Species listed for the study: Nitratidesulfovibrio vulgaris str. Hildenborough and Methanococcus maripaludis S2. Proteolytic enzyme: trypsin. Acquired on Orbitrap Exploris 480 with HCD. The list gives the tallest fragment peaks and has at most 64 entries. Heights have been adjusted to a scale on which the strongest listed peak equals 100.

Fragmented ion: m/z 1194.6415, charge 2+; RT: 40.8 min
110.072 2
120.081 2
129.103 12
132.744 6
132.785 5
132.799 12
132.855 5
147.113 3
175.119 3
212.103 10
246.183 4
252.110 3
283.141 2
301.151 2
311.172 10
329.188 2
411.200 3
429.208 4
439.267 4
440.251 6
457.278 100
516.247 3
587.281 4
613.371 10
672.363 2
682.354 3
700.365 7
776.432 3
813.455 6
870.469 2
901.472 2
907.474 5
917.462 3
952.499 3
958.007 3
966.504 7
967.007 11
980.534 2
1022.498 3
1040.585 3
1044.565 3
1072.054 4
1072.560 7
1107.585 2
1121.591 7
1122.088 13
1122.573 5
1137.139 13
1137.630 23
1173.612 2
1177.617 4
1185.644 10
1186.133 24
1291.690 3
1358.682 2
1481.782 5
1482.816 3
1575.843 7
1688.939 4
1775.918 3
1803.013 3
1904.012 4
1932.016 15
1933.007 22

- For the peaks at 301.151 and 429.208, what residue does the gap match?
  Gap 128.057: glutamine (Q), residue mass 128.059.

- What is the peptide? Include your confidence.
  DGKQSAIIGNILRDMYGVPNVK
Certainty: almost certain, 99%

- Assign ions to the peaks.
  y1-H2O (129.103), y1 (147.113), int. PN (212.103), y2 (246.183), b3-H2O (283.141), b3 (301.151), int. VPN (311.172), b4-H2O (411.200), b4 (429.208), y4-H2O (439.267), y4-NH3 (440.251), y4 (457.278), b5 (516.247), b6 (587.281), y6 (613.371), b7-H2O (682.354), b7 (700.365), y7 (776.432), b8 (813.455), b9 (870.469), y8 (907.474), b18-NH3²⁺ (958.007), b18²⁺ (966.504), b18²⁺ iso1 (967.007), y18²⁺ (980.534), y9 (1022.498), y19²⁺ (1044.565), b20²⁺ (1072.054), b20²⁺ iso1 (1072.560), b21²⁺ (1121.591), b21²⁺ iso1 (1122.088), y21²⁺ (1137.139), precursor-H2O²⁺ (1185.644), precursor-NH3²⁺ (1186.133), y11 (1291.690), b14 (1481.782), y14 (1575.843), y15 (1688.939), b16 (1775.918), a18 (1904.012), b18 (1932.016), b18 iso1 (1933.007)

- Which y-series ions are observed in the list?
  y1, y2, y4, y6, y7, y8, y9, y11, y14, y15, y18, y19 and y21.

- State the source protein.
  Small ribosomal subunit protein uS15 (rps15, Q6LWX5, Methanococcus maripaludis), residues 43 to 64.

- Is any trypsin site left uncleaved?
  2 skipped, after K3 and R13.

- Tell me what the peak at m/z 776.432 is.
  m/z: 776.432 | Ion: y7 | Description: the last 7 residues (YGVPNVK), charge 1+